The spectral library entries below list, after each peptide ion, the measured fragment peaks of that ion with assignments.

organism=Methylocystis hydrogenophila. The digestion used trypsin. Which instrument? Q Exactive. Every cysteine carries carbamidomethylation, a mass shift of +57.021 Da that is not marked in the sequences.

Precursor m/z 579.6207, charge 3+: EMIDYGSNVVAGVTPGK
[120.081, 16]
[129.103, 14] (y1-H2O)
[130.086, 6] (y1-NH3)
[136.076, 19] (Y immonium)
[143.118, 10] (VA-CO internal)
[145.097, 8]
[147.113, 11] (y1)
[167.082, 9]
[171.113, 10] (VA internal)
[173.092, 8]
[175.119, 17]
[185.092, 9]
[186.124, 7] (y2-H2O)
[187.144, 8]
[199.180, 8]
[201.124, 25] (VT internal)
[204.134, 12] (y2)
[227.175, 7]
[229.118, 13] (ID internal)
[230.113, 6]
[233.096, 11] (a2)
[242.150, 6] (y5-H2O++)
[244.092, 7]
[251.104, 5]
[256.166, 8]
[261.091, 9] (b2)
[277.155, 7]
[283.176, 8] (y3-H2O)
[301.187, 100] (y3)
[334.199, 8]
[356.164, 6] (b3-H2O)
[358.173, 5] (GSNV internal)
[377.227, 6]
[387.224, 6]
[401.216, 7]
[402.236, 21] (y4)
[471.190, 11] (b4-H2O)
[502.262, 8]
[521.235, 5]
[524.766, 6]
[530.333, 7]
[558.325, 38] (y6)
[563.238, 6]
[571.322, 7]
[629.362, 67] (y7)
[636.260, 6]
[647.331, 6]
[667.388, 12]
[667.835, 7]
[676.326, 9]
[716.862, 6]
[717.362, 6]
[728.431, 40] (y8)
[748.399, 6]
[781.907, 5]
[789.415, 15]
[795.451, 5]
[828.366, 5]
[892.352, 6] (b8-H2O)
[902.498, 5]
[910.361, 12] (b8)
[911.490, 6]
[991.412, 6] (b9-H2O)
[1009.430, 8] (b9)
How sure: 0.99

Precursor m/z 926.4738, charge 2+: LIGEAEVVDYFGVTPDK
[129.102, 11] (y1-H2O)
[136.076, 10] (Y immonium)
[143.118, 6] (IG-CO internal)
[147.113, 11] (y1)
[159.077, 5] (GE-CO internal)
[159.092, 35]
[171.113, 9] (IG internal)
[173.129, 7] (VT-CO internal)
[175.119, 12]
[187.072, 10] (GE internal)
[187.108, 13]
[199.181, 71] (a2)
[201.087, 12] (EA internal)
[201.123, 14] (VT internal)
[204.135, 8]
[227.175, 25] (b2)
[244.166, 7]
[256.129, 20]
[258.107, 16] (GEA internal)
[262.140, 6] (y2)
[274.141, 11]
[284.197, 16] (b3)
[300.156, 14] (IGE internal)
[319.163, 9]
[341.219, 7]
[351.205, 6]
[359.192, 37] (y3)
[369.213, 40]
[371.193, 9] (IGEA internal)
[385.244, 7] (a4)
[387.150, 9] (GEAE internal)
[387.226, 15]
[413.240, 11] (b4)
[418.233, 5]
[460.240, 33] (y4)
[486.221, 7]
[486.290, 5]
[500.237, 9]
[599.308, 9] (y6-NH3)
[613.318, 7] (b6)
[616.332, 20] (y6)
[684.327, 22]
[712.384, 7] (b7)
[763.399, 15] (y7)
[764.392, 6]
[814.436, 6]
[876.963, 7]
[950.493, 8]
[983.546, 9]
[994.018, 8]
[994.483, 5]
[1024.446, 8]
[1041.490, 30] (y9)
[1098.562, 12]
[1140.556, 47] (y10)
[1142.546, 9]
[1213.588, 14]
[1239.629, 28] (y11)
[1270.604, 7]
[1345.703, 7]
[1366.684, 7]
[1367.662, 100]
[1439.711, 24] (y13)
[1625.775, 34] (y15)
How sure: 0.99

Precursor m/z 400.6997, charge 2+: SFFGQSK
[60.045, 5] (a1)
[60.056, 1]
[70.066, 7]
[72.082, 12]
[84.045, 2] (Q-NH3 immonium)
[84.081, 5] (K-NH3 immonium)
[86.097, 20]
[87.056, 5]
[101.071, 6] (Q immonium)
[102.055, 2]
[110.071, 2]
[115.086, 2]
[120.081, 31] (F immonium)
[129.102, 7] (y1-H2O)
[130.086, 2] (y1-NH3)
[143.082, 1]
[147.112, 4] (y1)
[157.134, 3]
[158.093, 2] (GQ-CO internal)
[162.091, 6]
[175.119, 8]
[185.128, 2]
[185.165, 8]
[186.088, 2] (GQ internal)
[205.097, 2] (FG internal)
[207.113, 100] (a2)
[213.159, 4]
[215.138, 2]
[216.134, 2] (y2-H2O)
[222.124, 2]
[234.145, 12] (y2)
[235.108, 11] (b2)
[267.150, 2]
[283.651, 1] (y5++)
[288.203, 5]
[333.156, 4] (FGQ internal)
[343.700, 3]
[344.194, 2] (y3-H2O)
[345.176, 3] (y3-NH3)
[359.240, 2]
[362.203, 2] (y3)
[391.735, 2]
[419.225, 15] (y4)
[420.188, 2] (FGQS internal)
[512.315, 3]
[517.311, 2]
[545.308, 1]
[548.283, 2] (y5-H2O)
[549.268, 2] (y5-NH3)
[566.293, 39] (y5)
[588.347, 9]
How sure: 0.99

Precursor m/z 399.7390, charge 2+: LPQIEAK
[70.066, 43] (P immonium)
[72.082, 8]
[74.061, 2]
[84.045, 2] (E-H2O immonium)
[84.081, 7] (K-NH3 immonium)
[86.097, 70] (L/I immonium)
[101.071, 3] (Q immonium)
[102.055, 3] (E immonium)
[110.072, 2]
[115.087, 2]
[120.081, 3]
[127.087, 16]
[129.102, 11] (y1-H2O)
[130.086, 5] (y1-NH3)
[136.076, 2]
[147.113, 9] (y1)
[155.081, 16]
[157.133, 2]
[175.119, 5]
[183.149, 9] (a2)
[198.124, 3] (PQ-CO internal)
[200.140, 2] (y2-H2O)
[207.113, 3]
[211.144, 5] (b2)
[218.150, 22] (y2)
[223.108, 2]
[226.119, 13] (PQ internal)
[240.171, 2]
[244.165, 2]
[285.666, 2] (y5-H2O++)
[329.181, 3] (y3-H2O)
[334.684, 8] (y6-NH3++)
[339.203, 6] (b3)
[343.198, 100] (y6++)
[347.193, 4] (y3)
[371.709, 4]
[417.247, 5]
[460.277, 11] (y4)
[468.246, 9] (PQIE internal)
[532.272, 13]
[539.281, 3] (PQIEA internal)
[570.326, 2] (y5-H2O)
[571.307, 6] (y5-NH3)
[588.335, 12] (y5)
[645.355, 7]
[685.387, 20] (y6)
How sure: 0.99

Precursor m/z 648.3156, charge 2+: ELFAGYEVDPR
[102.055, 2] (a1)
[104.053, 3]
[110.072, 4]
[120.081, 39] (F immonium)
[129.102, 2]
[136.076, 5] (Y immonium)
[175.119, 10] (y1)
[185.165, 20]
[191.118, 5] (FA-CO internal)
[197.128, 6]
[211.144, 2]
[213.160, 10]
[215.139, 33] (a2)
[217.137, 11]
[219.113, 6] (FA internal)
[225.123, 5] (b2-H2O)
[243.134, 26] (b2)
[244.093, 3]
[245.132, 7]
[255.145, 3] (y2-NH3)
[270.181, 2]
[272.172, 100] (y2)
[276.134, 2] (FAG internal)
[290.148, 2]
[304.161, 4]
[342.203, 2]
[344.196, 3]
[347.688, 3]
[357.177, 2]
[361.220, 4]
[372.192, 10] (b3-H2O)
[390.201, 6] (b3)
[411.200, 2]
[415.129, 2]
[443.229, 3] (b4-H2O)
[456.732, 3]
[475.262, 5]
[486.267, 3] (y4)
[488.216, 5]
[500.254, 4] (b5-H2O)
[556.279, 5]
[597.314, 3]
[605.811, 5]
[615.309, 7] (y5)
[622.330, 7]
[661.328, 2]
[662.311, 6]
[670.334, 6]
[694.370, 25]
[726.876, 12]
[735.416, 5]
[775.396, 3]
[778.371, 5] (y6)
[807.453, 3]
[835.393, 22] (y7)
[858.400, 2]
[864.456, 2]
[889.439, 9]
[906.431, 15] (y8)
[912.455, 4]
[954.544, 3]
[979.492, 5]
[1050.542, 4]
[1053.500, 9] (y9)
How sure: 0.99

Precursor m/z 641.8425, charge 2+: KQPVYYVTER
[101.071, 10] (Q immonium)
[101.108, 2] (a1)
[110.072, 4]
[129.066, 6]
[129.102, 55]
[133.061, 10]
[136.076, 5] (Y immonium)
[141.102, 2]
[147.113, 5]
[167.093, 5]
[169.097, 2]
[169.133, 6] (PV-CO internal)
[175.119, 8] (y1)
[178.061, 5]
[186.088, 3]
[195.088, 24]
[197.129, 5] (PV internal)
[205.097, 7]
[216.098, 2]
[222.124, 11]
[226.083, 2]
[227.066, 3]
[234.145, 3]
[239.150, 25] (b2-H2O)
[240.134, 23] (b2-NH3)
[244.093, 10]
[244.129, 7]
[253.093, 2]
[257.161, 11] (b2)
[275.078, 2]
[292.104, 7]
[301.187, 6]
[310.114, 22]
[341.182, 4]
[360.190, 2] (PVY internal)
[365.185, 2]
[400.220, 3]
[405.211, 3] (y3)
[504.279, 4] (y4)
[513.767, 9] (y8++)
[527.355, 9]
[551.249, 3]
[556.237, 3]
[568.791, 10] (y9-H2O++)
[624.304, 12]
[633.337, 3] (p-NH3++)
[652.297, 4]
[662.347, 3]
[667.341, 7] (y5)
[763.394, 4]
[830.404, 16] (y6)
[836.359, 7]
[854.368, 2]
[876.473, 2]
[911.389, 7]
[929.482, 5] (y7)
[973.531, 35]
[1022.425, 3]
[1026.525, 100] (y8)
[1039.452, 2]
[1040.449, 3]
[1088.555, 12]
[1154.585, 5] (y9)
[1155.570, 2]
How sure: 0.99